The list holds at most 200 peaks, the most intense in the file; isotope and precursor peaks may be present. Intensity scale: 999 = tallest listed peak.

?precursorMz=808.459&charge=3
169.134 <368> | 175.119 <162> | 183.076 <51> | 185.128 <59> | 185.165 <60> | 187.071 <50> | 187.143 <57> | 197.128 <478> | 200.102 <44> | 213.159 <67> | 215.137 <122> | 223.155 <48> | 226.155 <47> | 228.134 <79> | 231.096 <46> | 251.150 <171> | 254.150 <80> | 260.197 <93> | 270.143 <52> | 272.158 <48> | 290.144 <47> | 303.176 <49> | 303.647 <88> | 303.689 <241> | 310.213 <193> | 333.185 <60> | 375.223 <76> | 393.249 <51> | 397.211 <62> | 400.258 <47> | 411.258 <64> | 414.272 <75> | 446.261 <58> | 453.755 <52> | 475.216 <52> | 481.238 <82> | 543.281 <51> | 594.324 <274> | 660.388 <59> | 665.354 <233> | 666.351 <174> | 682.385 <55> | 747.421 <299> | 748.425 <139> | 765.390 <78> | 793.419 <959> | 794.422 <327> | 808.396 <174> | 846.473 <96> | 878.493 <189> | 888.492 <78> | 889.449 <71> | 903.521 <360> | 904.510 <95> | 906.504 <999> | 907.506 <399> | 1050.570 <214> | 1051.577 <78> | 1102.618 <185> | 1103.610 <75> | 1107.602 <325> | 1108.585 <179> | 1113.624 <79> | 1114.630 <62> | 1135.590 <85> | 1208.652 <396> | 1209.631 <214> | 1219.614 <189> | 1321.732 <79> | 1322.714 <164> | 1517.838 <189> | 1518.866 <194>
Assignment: HLTEIAQIPVLTGFGVSTLADIK
Confidence: secure
Other candidates: n/a
Formula: C111H183N27O33; Share of listed intensity explained: 71%; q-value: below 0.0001; Source protein: Tryptophan synthase alpha chain (trpA, Q8DVF2); Position in protein: 199-221; Observed mass: 2422.355 Da; Order not fixed by the main ion series: H1-L2, T3-E4, P9-V10, G15-V16, T18-L19, I22-K23
Matched peaks:
* 169.134 = internal PV-CO
* 185.128 = internal IA
* 185.165 = internal VL-CO
* 187.071 = internal AD
* 187.143 = internal LT-CO
* 197.128 = internal PV
* 200.102 = internal AQ
* 213.159 = internal VL
* 215.137 = internal LT
* 223.155 = a2
* 231.096 = internal TE
* 251.150 = b2
* 254.150 = internal LTG-H2O
* 260.197 = y2
* 272.158 = internal LTG
* 310.213 = internal IPV
* 333.185 = b6++
* 375.223 = y3
* 397.211 = b7++
* 411.258 = internal PVLT
* 446.261 = y4
* 453.755 = b8++
* 481.238 = b4
* 594.324 = b5
* 660.388 = y6
* 665.354 = b6
* 747.421 = y7
* 748.425 = y7 13C
* 793.419 = b7
* 794.422 = b7 13C
* 888.492 = b8-H2O
* 903.521 = y9
* 906.504 = b8
* 907.506 = b8 13C
* 1050.570 = y10
* 1051.577 = y10 13C
* 1102.618 = b10
* 1107.602 = y11
* 1208.652 = y12
* 1321.732 = y13
* 1517.838 = y15

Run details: Derived from Streptococcus mutans serotype C. Sample conditions: material: cytoplasmic membrane; medium: Terleckyj defined medium; genotype: wild type. The enzyme used for digestion was trypsin. Instrument used: Q Exactive HF.